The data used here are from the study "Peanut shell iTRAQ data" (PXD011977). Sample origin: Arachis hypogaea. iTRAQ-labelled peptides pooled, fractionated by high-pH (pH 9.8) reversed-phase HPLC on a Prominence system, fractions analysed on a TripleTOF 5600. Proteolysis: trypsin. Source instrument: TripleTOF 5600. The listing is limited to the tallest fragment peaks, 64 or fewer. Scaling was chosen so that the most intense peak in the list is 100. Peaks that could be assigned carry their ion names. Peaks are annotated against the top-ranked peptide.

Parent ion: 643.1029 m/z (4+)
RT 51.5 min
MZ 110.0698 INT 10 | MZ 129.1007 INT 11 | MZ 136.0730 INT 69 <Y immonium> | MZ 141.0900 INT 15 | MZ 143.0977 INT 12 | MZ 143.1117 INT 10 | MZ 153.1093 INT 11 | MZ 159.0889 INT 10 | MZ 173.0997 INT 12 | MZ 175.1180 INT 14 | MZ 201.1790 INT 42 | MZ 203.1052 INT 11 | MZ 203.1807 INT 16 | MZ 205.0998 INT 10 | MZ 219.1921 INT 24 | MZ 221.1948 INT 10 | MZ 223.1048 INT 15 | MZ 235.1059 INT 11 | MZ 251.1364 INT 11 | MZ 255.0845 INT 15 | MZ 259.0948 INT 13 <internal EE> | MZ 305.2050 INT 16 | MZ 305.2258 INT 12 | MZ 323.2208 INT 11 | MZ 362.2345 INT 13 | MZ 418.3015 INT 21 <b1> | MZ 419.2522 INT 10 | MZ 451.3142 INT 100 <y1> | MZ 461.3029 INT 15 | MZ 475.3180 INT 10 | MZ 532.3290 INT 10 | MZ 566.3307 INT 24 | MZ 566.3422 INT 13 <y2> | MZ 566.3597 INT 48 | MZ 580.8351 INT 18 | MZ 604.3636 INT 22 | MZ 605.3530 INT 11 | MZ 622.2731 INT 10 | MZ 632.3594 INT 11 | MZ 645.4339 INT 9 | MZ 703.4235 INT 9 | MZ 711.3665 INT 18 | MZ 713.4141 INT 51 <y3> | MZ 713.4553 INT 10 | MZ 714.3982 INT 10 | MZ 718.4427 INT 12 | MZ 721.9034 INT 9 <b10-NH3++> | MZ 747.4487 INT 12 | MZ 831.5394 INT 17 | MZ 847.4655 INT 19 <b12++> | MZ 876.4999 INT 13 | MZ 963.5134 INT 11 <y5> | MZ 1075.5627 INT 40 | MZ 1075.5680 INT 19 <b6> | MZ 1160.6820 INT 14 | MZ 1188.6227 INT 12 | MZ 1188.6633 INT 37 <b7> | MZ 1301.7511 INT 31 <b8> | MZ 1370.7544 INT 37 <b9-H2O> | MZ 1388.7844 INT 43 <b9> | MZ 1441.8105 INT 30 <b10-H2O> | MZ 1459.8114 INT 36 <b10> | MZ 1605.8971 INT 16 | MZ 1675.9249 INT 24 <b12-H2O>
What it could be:
- [iTRAQ8plex]-LEREENLLSAFSYFDK[iTRAQ8plex] - confident
Chemical formula: C103[13C]14H181N27[15N]2O35; Calculated monoisotopic mass: 2568.3685 Da; Mass error: +5.4 ppm; Matched intensity: 44%; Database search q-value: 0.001